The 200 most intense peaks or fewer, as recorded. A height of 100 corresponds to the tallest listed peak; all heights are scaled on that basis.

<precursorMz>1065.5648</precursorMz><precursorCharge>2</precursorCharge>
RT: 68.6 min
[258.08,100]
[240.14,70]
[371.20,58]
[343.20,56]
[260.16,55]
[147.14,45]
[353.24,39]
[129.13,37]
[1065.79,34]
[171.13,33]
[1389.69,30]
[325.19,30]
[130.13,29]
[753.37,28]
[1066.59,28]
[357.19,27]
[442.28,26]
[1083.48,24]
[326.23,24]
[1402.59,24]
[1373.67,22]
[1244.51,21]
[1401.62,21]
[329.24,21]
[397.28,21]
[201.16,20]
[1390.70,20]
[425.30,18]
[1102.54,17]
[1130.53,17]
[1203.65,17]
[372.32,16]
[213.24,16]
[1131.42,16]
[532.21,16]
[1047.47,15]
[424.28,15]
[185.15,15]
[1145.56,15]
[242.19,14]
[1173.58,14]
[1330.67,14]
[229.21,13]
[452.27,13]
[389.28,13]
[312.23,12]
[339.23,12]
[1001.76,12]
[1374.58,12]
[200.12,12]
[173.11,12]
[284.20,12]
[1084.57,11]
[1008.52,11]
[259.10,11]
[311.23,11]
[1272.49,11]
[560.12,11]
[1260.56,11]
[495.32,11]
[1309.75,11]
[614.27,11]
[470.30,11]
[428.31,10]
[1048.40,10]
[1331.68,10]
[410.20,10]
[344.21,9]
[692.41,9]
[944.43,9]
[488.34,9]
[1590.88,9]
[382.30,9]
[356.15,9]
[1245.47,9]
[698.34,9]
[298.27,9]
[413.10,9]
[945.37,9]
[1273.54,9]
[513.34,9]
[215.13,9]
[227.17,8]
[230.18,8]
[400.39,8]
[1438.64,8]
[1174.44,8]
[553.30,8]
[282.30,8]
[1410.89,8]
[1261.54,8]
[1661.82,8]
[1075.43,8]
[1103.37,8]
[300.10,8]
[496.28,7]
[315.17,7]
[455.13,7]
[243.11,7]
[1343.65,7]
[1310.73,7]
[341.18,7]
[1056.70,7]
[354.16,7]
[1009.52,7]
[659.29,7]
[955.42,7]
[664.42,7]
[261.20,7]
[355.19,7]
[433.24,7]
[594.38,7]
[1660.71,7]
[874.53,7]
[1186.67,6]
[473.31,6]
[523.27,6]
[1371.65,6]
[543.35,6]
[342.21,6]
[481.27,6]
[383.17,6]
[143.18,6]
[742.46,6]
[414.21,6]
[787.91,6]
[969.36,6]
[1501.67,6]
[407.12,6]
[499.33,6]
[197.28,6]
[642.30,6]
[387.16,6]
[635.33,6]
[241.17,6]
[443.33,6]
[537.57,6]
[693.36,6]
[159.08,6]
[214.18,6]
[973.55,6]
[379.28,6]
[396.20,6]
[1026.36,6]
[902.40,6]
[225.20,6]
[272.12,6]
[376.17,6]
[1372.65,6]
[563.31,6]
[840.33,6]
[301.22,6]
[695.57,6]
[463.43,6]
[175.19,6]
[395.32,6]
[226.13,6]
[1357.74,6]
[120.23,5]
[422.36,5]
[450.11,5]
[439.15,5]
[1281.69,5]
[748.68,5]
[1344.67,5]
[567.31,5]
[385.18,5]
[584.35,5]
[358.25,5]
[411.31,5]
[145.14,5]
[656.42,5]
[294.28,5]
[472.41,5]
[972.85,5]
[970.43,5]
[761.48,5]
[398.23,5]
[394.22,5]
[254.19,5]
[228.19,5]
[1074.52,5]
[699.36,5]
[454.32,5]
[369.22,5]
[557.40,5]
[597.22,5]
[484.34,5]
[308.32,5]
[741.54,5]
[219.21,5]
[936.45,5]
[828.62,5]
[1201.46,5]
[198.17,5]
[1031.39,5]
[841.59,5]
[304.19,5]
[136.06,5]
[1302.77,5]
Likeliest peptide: LGSLVAAEWRPEEGFVELK
Posterior probability: 99%
PTMs: none; Share of listed intensity explained: 36%; Cleavages seen: 14 of 18; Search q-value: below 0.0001; Precursor neutral mass: 2129.115 Da
Peaks accounted for: y1 at 147.14, y2 at 260.16, y3 at 389.28, y4 at 488.34, y5 at 635.33, y6 at 692.41, y9 at 1047.47, y10 at 1203.65, y11 at 1389.69, y14 at 1660.71, b2 at 171.13, b3 at 258.08, b4 at 371.20, b5 at 470.30, b10 at 1083.48, b12 at 1309.75, b13 at 1438.64, y1-H2O at 129.13, y2-H2O at 242.19, y11-H2O at 1371.65, y12-NH3 at 1501.67, b3-H2O at 240.14, b4-H2O at 353.24, b5-H2O at 452.27, b6-H2O at 523.27, b7-H2O at 594.38, a2 at 143.18, a4 at 343.20, a5 at 442.28, a6 at 513.34, a7 at 584.35, a12 at 1281.69, Imm-W at 159.08, b4-H2O M+1 at 354.16, b4 M+1 at 372.32, y9 M+1 at 1048.40, b10 M+1 at 1084.57, b12 M+1 at 1310.73, y11 M+1 at 1390.70, y14 M+1 at 1661.82

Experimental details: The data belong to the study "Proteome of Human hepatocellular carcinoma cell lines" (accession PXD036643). The sample material stems from Homo sapiens. Conditions of this sample: run type: fraction series; strain: HCCLM3; material: cultured cells; health: hepatocellular carcinoma; medium: DMEM with 10% fetal bovine serum; extract: whole-cell lysate tryptic peptides, high-pH reversed-phase fractionated; fraction: 5. Proteins were digested with trypsin. The spectra come from Q Exactive HF, and fragmentation was by HCD. Fragment tolerance: 0.5 m/z.